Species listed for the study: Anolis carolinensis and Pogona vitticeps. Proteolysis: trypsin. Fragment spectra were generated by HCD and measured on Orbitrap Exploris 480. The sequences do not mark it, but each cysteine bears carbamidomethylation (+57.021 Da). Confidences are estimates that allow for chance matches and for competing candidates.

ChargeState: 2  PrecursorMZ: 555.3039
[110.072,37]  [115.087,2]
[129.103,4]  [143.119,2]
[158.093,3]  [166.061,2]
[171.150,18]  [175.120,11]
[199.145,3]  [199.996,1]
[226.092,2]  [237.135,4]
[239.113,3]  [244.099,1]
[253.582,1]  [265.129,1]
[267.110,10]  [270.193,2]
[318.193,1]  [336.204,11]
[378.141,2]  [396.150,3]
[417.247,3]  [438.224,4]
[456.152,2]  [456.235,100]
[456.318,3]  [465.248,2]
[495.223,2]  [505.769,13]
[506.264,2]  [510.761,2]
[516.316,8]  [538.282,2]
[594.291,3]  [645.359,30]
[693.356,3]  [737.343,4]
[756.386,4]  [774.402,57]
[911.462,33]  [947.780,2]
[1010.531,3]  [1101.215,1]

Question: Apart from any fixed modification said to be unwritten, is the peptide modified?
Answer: No, none to report.

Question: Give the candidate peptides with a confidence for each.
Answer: VVHEEVIER (prob. 0.99)

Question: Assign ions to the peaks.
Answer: 110.072 [Imm-H] | 158.093 [y1-17] | 171.150 [a2] | 175.120 [y1] | 199.145 [b2] | 237.135 [internal VH] | 239.113 [internal HE-28] | 267.110 [internal HE] | 318.193 [b3-18] | 336.204 [b3] | 378.141 [internal HEE-18] | 396.150 [internal HEE] | 417.247 [y3] | 456.235 [y7^2+] | 465.248 [b4] | 495.223 [internal VHEE] | 505.769 [y8^2+] | 516.316 [y4] | 594.291 [b5] | 645.359 [y5] | 693.356 [b6] | 756.386 [y6-18] | 774.402 [y6] | 911.462 [y7] | 1010.531 [y8]